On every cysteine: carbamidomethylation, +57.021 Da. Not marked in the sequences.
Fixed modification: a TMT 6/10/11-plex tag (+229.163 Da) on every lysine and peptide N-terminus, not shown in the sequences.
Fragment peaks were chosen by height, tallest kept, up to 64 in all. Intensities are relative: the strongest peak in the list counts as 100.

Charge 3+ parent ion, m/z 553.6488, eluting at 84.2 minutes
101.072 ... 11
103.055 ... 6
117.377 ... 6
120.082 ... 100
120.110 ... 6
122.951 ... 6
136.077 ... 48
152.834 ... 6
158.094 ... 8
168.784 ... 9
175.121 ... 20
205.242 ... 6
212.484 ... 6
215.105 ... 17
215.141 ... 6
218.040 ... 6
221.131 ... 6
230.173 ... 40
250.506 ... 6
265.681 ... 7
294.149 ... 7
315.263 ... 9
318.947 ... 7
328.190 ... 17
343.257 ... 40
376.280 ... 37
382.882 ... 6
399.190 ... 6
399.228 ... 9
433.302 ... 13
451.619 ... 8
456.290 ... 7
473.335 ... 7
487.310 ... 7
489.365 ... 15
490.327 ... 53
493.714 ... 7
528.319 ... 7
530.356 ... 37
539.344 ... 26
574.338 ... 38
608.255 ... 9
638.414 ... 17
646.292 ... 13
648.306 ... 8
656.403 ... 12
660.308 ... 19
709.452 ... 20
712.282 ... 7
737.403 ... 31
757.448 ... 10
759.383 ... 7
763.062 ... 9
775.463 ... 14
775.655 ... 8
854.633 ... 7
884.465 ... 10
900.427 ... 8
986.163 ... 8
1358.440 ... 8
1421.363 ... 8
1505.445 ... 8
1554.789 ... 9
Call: LFPSTFYSAQLR
Confidence: 0.99
Modifications: only the fixed ones
Elemental formula: C76[13C]4H120N17[15N]O20
Calculated mass: 1657.9031 Da
Mass error: +12.9 ppm
Explained intensity: 47%
Backbone bonds with an ion: 6 of 11
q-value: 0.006
Stretches of unproven order: P3-T5, S8-L11
Peak annotations:
101.072 ... 11 imm Q
103.055 ... 6 unknown
117.377 ... 6 unknown
120.082 ... 100 imm F
120.110 ... 6 unknown
122.951 ... 6 unknown
136.077 ... 48 imm Y
152.834 ... 6 unknown
158.094 ... 8 y1-NH3
168.784 ... 9 unknown
175.121 ... 20 y1
205.242 ... 6 unknown
212.484 ... 6 unknown
215.105 ... 17 unknown
215.141 ... 6 unknown
218.040 ... 6 unknown
221.131 ... 6 unknown
230.173 ... 40 intact tag
250.506 ... 6 unknown
265.681 ... 7 unknown
294.149 ... 7 unknown
315.263 ... 9 a1
318.947 ... 7 unknown
328.190 ... 17 unknown
343.257 ... 40 b1
376.280 ... 37 unknown
382.882 ... 6 unknown
399.190 ... 6 unknown
399.228 ... 9 unknown
433.302 ... 13 unknown
451.619 ... 8 unknown
456.290 ... 7 unknown
473.335 ... 7 unknown
487.310 ... 7 unknown
489.365 ... 15 unknown
490.327 ... 53 b2
493.714 ... 7 unknown
528.319 ... 7 unknown
530.356 ... 37 unknown
539.344 ... 26 unknown
574.338 ... 38 y5
608.255 ... 9 unknown
638.414 ... 17 unknown
646.292 ... 13 unknown
648.306 ... 8 unknown
656.403 ... 12 b4-H2O
660.308 ... 19 unknown
709.452 ... 20 unknown
712.282 ... 7 unknown
737.403 ... 31 y6
757.448 ... 10 b5-H2O
759.383 ... 7 unknown
763.062 ... 9 unknown
775.463 ... 14 b5
775.655 ... 8 unknown
854.633 ... 7 unknown
884.465 ... 10 y7
900.427 ... 8 unknown
986.163 ... 8 unknown
1358.440 ... 8 unknown
1421.363 ... 8 unknown
1505.445 ... 8 unknown
1554.789 ... 9 unknown

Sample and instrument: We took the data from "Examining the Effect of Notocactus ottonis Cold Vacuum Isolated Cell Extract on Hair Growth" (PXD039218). Conditions of this sample: organism: Mus musculus; material: skin; treatment: vehicle (propylene glycol, ethanol, water); time: 1 week; fraction: 4. Proteins were cut into peptides with trypsin. Which instrument and fragmentation? Q Exactive and HCD.